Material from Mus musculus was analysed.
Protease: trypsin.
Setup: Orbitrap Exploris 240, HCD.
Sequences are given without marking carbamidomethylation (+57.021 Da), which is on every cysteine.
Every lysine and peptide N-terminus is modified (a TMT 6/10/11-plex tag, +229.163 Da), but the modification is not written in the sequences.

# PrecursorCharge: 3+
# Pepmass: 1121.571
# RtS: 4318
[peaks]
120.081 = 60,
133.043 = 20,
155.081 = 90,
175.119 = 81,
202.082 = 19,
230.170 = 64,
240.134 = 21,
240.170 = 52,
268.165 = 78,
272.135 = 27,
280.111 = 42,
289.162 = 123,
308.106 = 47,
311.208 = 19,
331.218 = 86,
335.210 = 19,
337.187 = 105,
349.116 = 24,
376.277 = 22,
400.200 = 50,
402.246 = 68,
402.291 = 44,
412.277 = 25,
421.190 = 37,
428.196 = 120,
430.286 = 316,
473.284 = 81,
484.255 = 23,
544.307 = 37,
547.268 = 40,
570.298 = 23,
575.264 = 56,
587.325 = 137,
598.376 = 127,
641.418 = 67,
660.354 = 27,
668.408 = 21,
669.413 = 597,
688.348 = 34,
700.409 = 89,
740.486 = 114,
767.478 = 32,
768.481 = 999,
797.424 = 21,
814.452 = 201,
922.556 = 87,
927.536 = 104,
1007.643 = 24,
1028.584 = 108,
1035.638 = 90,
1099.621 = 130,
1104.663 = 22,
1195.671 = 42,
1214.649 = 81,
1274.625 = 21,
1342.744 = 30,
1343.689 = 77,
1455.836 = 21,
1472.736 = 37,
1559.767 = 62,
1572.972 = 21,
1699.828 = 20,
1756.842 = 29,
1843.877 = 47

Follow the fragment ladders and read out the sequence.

Precursor: m/z 1121.571; charge: 3+; neutral mass: 3361.691 Da.

y series, reading in from the C-terminus, initial value water plus a proton (19.018):
y1 175.119: +156.101 = R
y2 289.162: +114.043 = N
y3 402.246: +113.084 = L/I
y4 473.284: +71.038 = A
y5 587.325: +114.041 = N
y6 700.409: +113.084 = L/I
y7 814.452: +114.043 = N
y8 927.536: +113.084 = L/I
y9 1028.584: +101.048 = T
y10 1099.621: +71.037 = A
y11 1214.649: +115.028 = D
y12 1343.689: +129.040 = E
y13 1472.736: +129.047 = E
y14 1559.767: +87.031 = S
MH+ minus the last y ion: 1802.93 = an open gap

b-ion ladder, read starting at the N-terminus, from a single proton (1.007):
b1 331.218: +330.211 = T with the terminal +229.16
b2 430.286: +99.068 = V
b4 598.376: +168.090 = a gap that fits A + P (order open)
b5 669.413: +71.037 = A
b6 768.481: +99.068 = V
b8 922.556: +154.075 = a gap that fits G + P (order open)
b9 1035.638: +113.082 = L/I
b10 1195.671: +160.033 = C(+57.02)
b11 1342.744: +147.073 = F

Across the two ladders, b 1342.744 to the complement of y 1559.767: 461.19 = an open gap

So far the sequence reads TV[gap 168.090]AV[gap 154.075]LCF[gap 461.19]SEEDATLNLNALNR, with masses in place of the unread parts. I and L are not distinguished.

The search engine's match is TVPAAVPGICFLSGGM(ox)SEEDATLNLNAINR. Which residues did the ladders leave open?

Gap 168.090 -> PA (168.090)
Gap 154.075 -> PG (154.074)
Gap 461.19 -> LSGGM(ox) (461.194)
The whole peptide comes to 3361.685 Da, against 3361.691 measured.

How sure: 99%
Peak annotations:
mz,ion
768.481,b6
669.413,b5
430.286,b2
814.452,y7
587.325,y5
1099.621,y10
598.376,b4
289.162,y2
428.196,internal PGIC
740.486,a6
1028.584,y9
927.536,y8
1035.638,b9
155.081,internal PG
700.409,y6
922.556,b8
331.218,b1
1214.649,y11
175.119,y1
473.284,y4
268.165,internal VPA
1343.689,y12
402.246,y3
641.418,a5
230.170,cleaved tag
1559.767,y14
120.081,immonium F
575.264,internal PGICF
1843.877,y18-CH4SO
308.106,internal CF
402.291,a2
280.111,internal CF-CO
1195.671,b10
421.190,internal ICF
1472.736,y13
688.348,internal PGICFL
1342.744,b11
1756.842,y17-CH4SO
272.135,y2-NH3
412.277,b2-H2O
349.116,internal SGGM(ox)
1007.643,a9
570.298,y5-NH3
797.424,y7-NH3
240.134,internal PAA
133.043,immonium C(cam)
1699.828,y16-CH4SO
202.082,internal SGG